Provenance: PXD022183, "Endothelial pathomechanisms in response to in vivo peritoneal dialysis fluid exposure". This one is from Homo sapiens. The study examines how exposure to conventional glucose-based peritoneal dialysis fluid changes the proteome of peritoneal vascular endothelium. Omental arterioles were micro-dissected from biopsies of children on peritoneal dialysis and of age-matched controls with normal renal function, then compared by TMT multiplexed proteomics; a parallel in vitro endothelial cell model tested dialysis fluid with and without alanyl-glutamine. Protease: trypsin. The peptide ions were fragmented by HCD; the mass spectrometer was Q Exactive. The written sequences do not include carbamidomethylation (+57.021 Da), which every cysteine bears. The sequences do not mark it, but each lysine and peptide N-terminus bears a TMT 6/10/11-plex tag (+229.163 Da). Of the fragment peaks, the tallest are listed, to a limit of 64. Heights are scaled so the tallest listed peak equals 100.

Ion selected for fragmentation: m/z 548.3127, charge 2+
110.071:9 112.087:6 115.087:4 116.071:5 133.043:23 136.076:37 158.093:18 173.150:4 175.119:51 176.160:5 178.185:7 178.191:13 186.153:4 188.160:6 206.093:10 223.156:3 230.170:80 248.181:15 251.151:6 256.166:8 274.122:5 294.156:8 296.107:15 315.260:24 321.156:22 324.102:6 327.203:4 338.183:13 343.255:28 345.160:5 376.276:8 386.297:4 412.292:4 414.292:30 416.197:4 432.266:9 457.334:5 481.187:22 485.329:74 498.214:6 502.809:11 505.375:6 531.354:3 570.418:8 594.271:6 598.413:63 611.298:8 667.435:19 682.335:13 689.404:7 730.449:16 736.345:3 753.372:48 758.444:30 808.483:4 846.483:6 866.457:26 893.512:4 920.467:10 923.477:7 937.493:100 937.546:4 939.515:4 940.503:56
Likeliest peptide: LAALCYR, 0.99
Molecular formula: C46[13C]4H83N12[15N]O12S; Precursor error: -0.1 ppm; Backbone bonds with an ion: 6 of 6
Explained peaks: {"175.119": "y1 +R", "338.183": "y2 +Y", "498.214": "y3 +C", "611.298": "y4 +L", "682.335": "y5 +A", "753.372": "y6 +A", "343.255": "b1 +L", "414.292": "b2 +A", "485.329": "b3 +A", "598.413": "b4 +L", "758.444": "b5 +C", "158.093": "y1-NH3", "321.156": "y2-NH3", "481.187": "y3-NH3", "594.271": "y4-NH3", "736.345": "y6-NH3", "315.260": "a1", "386.297": "a2", "457.334": "a3", "570.418": "a4", "730.449": "a5", "256.166": "internal AAL", "274.122": "internal LC", "296.107": "internal CY-CO", "324.102": "internal CY", "345.160": "internal ALC", "416.197": "internal AALC", "112.087": "imm R-NH3", "133.043": "imm C(cam)", "136.076": "imm Y", "230.170": "whole tag"}